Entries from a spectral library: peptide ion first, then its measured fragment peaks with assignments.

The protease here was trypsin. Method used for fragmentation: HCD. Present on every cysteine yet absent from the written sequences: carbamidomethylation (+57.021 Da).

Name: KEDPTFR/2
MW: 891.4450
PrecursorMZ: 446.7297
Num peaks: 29
149.023 4
149.044 3
158.091 2 y1-NH3
167.054 3
175.119 7 y1
199.107 3 int. PT
213.123 4
225.042 2
240.134 6 b2-H2O
241.117 2 b2-NH3
258.144 2 b2
305.160 4 y2-NH3
342.016 2
355.160 2 b3-H2O
356.144 5 b3-NH3
359.027 11
360.028 20
361.025 19
373.170 8 b3
423.232 2 y3
438.216 10 prec-NH3 2+
476.262 2
502.276 3 y4-H2O
503.261 7 y4-NH3
520.286 100 y4
635.312 19 y5
746.347 3 y6-H2O
764.354 27 y6
774.343 4
Posterior probability: 99%

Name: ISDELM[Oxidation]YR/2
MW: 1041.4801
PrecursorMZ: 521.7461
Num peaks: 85
141.065 2
143.118 2
145.097 2
146.159 2
147.112 16
149.045 18
149.215 3
151.042 3
159.076 3
167.055 34
168.055 5
169.052 6
171.112 3
173.092 4
173.129 29 a2
175.119 8 y1
181.061 2
185.166 4
187.070 4
197.128 8
201.086 3
201.123 21 b2
203.066 4
204.135 4
210.480 3
213.160 3
215.139 15
216.097 8
217.083 3
223.063 15
225.041 7
227.103 5
230.112 5
239.095 8
241.088 3
245.075 3
258.110 4
258.147 4
261.155 7
281.051 4
282.049 4
283.141 4
285.120 5
294.181 6
298.139 8 b3-H2O
299.061 95
300.061 53
301.059 100
317.216 3
321.155 5 y2-NH3
338.182 4 y2
344.975 6
345.977 8
346.974 32
360.028 8
361.027 20
404.187 4
417.035 29
417.244 13
457.181 3
459.223 5
485.217 13 y3
489.744 4
516.315 8
532.306 6
534.304 14 y4-CH4SO
551.318 4
588.292 4
598.302 13 y4
629.401 15
663.347 24 y5-CH4SO
701.353 5
727.346 20 y5
733.706 4
742.475 4
761.335 4
778.374 60 y6-CH4SO
829.519 5
832.447 6
842.374 40 y6
847.404 7
865.403 91 y7-CH4SO
911.395 6 y7-H2O
929.400 59 y7
947.464 7
Posterior probability: 99%

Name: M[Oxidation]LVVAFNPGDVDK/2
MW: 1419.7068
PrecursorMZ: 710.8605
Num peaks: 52
140.941 3
141.102 2
143.118 3
144.910 3
147.113 14 y1
155.081 4 int. PG
169.134 25
173.092 6
175.118 4
183.112 2
197.128 17 b2-CH4SO
199.181 4
201.124 5
215.139 5
217.566 3
227.174 4
229.118 5
233.132 71 a2
233.712 3
242.150 6
258.145 5
261.127 76 b2
268.164 16
270.109 8 int. PGD
276.155 4
296.197 24 b3-CH4SO
332.199 7 a3
341.182 5
360.195 87 b3
369.177 7 int. PGDV
383.188 4
406.267 4
459.262 5 b4
484.204 20 int. PGDVD
502.211 4
612.300 6 y6-H2O
630.309 100 y6
645.363 5
701.329 7
744.356 22 y7
753.766 6
770.372 5
773.388 5
791.808 5
831.436 8
837.364 6
891.424 28 y8
962.456 53 y9
1061.526 69 y10
1148.593 6
1160.604 31 y11
1176.589 13
Posterior probability: 99%